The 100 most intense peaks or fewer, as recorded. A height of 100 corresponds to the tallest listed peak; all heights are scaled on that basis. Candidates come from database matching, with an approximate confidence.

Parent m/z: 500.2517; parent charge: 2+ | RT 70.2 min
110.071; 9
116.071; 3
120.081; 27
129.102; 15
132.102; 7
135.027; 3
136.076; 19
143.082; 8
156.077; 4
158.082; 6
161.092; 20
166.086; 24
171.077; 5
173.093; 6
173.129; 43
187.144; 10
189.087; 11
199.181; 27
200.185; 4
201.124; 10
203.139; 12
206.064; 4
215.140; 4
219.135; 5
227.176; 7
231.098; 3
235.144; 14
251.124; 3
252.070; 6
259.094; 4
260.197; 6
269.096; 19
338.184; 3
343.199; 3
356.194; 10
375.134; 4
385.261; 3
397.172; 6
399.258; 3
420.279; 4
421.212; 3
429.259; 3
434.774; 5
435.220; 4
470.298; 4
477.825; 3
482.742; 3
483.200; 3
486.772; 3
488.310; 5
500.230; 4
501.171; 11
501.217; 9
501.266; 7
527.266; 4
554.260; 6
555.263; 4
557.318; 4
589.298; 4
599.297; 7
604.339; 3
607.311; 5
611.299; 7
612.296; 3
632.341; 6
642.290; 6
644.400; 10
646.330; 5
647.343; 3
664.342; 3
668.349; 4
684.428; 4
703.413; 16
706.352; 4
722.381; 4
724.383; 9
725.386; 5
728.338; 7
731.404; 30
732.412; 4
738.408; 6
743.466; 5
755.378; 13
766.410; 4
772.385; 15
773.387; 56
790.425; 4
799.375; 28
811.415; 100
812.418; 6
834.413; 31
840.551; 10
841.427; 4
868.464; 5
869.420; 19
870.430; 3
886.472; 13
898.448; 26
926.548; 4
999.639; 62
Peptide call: TSSLRSVCF
Estimated confidence: 0.99
Also possible: none close
PTMs: none
Elemental formula: C42H70N12O14S
Theoretical neutral mass: 998.4855 Da
Measured neutral mass: 998.489 Da
Fragment matches: 120.08 = immonium F, 161.09 = a2, 166.09 = y1, 171.08 = b2-H2O, 189.09 = b2, 269.10 = y2, 604.34 = a6, 611.30 = y5, 632.34 = b6, 703.41 = a7, 724.38 = y6, 725.39 = y6+i, 731.40 = b7, 732.41 = b7+i, 811.42 = y7, 812.42 = y7+i, 834.41 = b8, 898.45 = y8

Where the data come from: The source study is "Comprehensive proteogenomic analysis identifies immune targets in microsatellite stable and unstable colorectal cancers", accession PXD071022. Origin (species): Homo sapiens. Frozen tumour tissue was homogenised and lysed in CHAPS. MHC I complexes were immunoprecipitated with W6/32, eluted with acid and peptides desalted on C18 stage tips. Runs used a nanoLC Aurora 25 cm C18 column with a 106 min gradient on an Orbitrap Ascend in DDA mode. Recorded for this sample: material: primary tumor tissue (colon); clinical group: colorectal signet ring cell carcinoma; extract: HLA class I peptides (W6/32 immunoprecipitation). Enzyme field: none; sample not digested. The spectra were recorded on Orbitrap Ascend.